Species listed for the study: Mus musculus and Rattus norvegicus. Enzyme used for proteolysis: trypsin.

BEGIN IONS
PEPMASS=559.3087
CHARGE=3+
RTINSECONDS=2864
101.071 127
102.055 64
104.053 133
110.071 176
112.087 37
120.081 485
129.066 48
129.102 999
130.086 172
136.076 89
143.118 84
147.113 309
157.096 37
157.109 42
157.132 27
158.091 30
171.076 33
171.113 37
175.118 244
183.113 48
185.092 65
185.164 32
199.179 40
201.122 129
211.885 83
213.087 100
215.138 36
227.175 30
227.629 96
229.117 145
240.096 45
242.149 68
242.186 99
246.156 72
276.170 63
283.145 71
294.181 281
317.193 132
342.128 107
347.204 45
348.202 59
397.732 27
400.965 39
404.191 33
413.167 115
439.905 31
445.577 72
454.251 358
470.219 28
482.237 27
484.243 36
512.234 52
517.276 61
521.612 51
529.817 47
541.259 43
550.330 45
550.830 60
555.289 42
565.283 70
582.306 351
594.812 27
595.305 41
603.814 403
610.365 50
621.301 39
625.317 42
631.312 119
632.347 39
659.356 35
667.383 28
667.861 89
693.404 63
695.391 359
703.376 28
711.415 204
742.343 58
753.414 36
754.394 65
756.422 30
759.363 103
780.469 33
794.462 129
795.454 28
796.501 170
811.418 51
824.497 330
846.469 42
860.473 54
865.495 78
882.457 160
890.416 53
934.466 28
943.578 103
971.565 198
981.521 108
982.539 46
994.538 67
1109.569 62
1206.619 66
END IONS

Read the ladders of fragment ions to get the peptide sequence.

The precursor has m/z 559.3087 and charge 3+, which gives a neutral mass of 1674.904 Da.

y-ion series, C-terminus onward, starting at 19.018 (water plus a proton):
y1 175.118: +156.100 = R
y2 246.156: +71.038 = A
y3 317.193: +71.037 = A
y4 454.251: +137.058 = H
y5 582.306: +128.055 = Q
y6 695.391: +113.085 = L/I
y7 794.462: +99.071 = V
y8 865.495: +71.033 = A
y9 994.538: +129.043 = E
y10 1109.569: +115.031 = D
y11 1206.619: +97.050 = P
The last y ion falls 469.29 short of MH+, which corresponds to an open gap

b ladder, starting at 1.007 for a proton, read from the N-terminus:
b2 229.117: +228.110 = perhaps D + L/I, or E + V, or M + P (order unknown)
b ion 811.418: +582.301 = an open gap
b ion 882.457: +71.039 = A
b ion 981.521: +99.064 = V

The complement of y 1206.619 lies 241.18 from b 229.117: perhaps K + L/I (order unknown)

Sequence with mass gaps: [228.110][241.18]PDEAVLQHAAR. L = Leu or Ile.

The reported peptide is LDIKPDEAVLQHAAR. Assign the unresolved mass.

228.110 Da is LD, whose residues add up to 228.111.
241.18 Da is IK, whose residues add up to 241.179.
Calculated mass 1674.905 Da; observed 1674.904 Da.

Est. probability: 99%
Marked peaks: 101.07 immonium Q | 102.06 immonium E | 110.07 immonium H | 112.09 immonium R-NH3 | 157.11 y1-H2O | 158.09 y1-NH3 | 175.12 y1 | 201.12 a2 | 227.63 y4²⁺ | 229.12 b2 | 246.16 y2 | 283.15 y5-NH3²⁺ | 317.19 y3 | 342.13 internal PDE | 348.20 y6²⁺ | 397.73 y7²⁺ | 413.17 internal PDEA | 445.58 y12³⁺ | 454.25 y4 | 470.22 internal KPDE | 512.23 internal PDEAV | 521.61 y14³⁺ | 555.29 y10²⁺ | 565.28 y5-NH3 | 582.31 y5 | 594.81 y11-H2O²⁺ | 595.31 y11-NH3²⁺ | 603.81 y11²⁺ | 625.32 internal PDEAVL | 667.86 y12²⁺ | 695.39 y6 | 794.46 y7 | 795.45 y7 M+1 | 811.42 b7 | 865.50 y8 | 882.46 b8 | 981.52 b9 | 982.54 b9 M+1 | 994.54 y9 | 1109.57 y10 | 1206.62 y11